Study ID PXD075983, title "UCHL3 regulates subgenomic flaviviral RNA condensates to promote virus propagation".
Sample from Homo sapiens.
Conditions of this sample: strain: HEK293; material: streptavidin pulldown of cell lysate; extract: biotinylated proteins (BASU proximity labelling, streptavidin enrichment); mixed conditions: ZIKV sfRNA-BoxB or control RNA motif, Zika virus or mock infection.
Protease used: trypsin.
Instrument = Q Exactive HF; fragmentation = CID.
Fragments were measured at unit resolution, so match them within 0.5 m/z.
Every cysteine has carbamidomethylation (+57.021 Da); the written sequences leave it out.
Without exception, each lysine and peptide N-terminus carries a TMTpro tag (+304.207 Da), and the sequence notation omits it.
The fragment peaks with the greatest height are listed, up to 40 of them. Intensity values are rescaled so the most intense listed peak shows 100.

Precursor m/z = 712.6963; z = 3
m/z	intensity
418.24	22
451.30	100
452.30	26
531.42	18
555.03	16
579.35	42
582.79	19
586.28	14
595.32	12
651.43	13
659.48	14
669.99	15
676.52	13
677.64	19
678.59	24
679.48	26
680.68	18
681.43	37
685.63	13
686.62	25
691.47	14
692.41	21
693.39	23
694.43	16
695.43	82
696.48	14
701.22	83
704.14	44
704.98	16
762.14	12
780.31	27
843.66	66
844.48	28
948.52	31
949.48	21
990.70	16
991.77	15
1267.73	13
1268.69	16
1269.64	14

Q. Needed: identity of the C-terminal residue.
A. K = lysine.

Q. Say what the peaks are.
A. b1 418.24, y1 451.30, y1 M+1 452.30, b2 531.42, b6 2+ 555.03, y2 579.35, b8-H2O 2+ 669.99, b3 691.47, y3 693.39, y4 780.31, b11 2+ 843.66, b5 948.52, b5 M+1 949.48

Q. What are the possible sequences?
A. ILCEQCM(+15.99)TSNQK - 99%